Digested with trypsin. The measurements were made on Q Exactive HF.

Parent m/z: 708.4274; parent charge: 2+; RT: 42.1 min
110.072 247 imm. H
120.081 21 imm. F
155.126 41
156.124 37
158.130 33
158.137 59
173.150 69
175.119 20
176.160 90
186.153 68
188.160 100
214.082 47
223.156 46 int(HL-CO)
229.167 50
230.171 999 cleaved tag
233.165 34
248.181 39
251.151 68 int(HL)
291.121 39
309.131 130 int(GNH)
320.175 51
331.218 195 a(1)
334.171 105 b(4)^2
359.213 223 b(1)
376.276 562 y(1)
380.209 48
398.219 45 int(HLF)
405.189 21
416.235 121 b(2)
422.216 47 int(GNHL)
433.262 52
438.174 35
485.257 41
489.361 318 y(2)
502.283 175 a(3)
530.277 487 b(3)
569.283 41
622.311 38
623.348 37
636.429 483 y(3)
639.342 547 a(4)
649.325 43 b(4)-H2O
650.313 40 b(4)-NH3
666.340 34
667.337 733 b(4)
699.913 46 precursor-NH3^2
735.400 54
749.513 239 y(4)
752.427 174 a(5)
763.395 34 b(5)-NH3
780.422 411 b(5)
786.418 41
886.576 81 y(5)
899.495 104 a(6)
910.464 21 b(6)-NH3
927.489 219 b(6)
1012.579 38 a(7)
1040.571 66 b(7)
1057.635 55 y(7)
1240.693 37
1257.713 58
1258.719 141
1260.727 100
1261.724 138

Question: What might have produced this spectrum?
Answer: [+229.1629]-EGNHLFLK[+229.1629] - near certain

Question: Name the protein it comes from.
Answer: Titin (Ttn, A2ASS6), residues 13147 to 13154.

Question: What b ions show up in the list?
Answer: b1, b2, b3, b4, b5, b6 and b7.

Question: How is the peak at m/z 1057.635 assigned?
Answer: For m/z 1057.635, the assignment is y(7): the last 7 residues (GNHLFLK), charge 1+.

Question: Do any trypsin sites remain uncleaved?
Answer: No missed cleavages.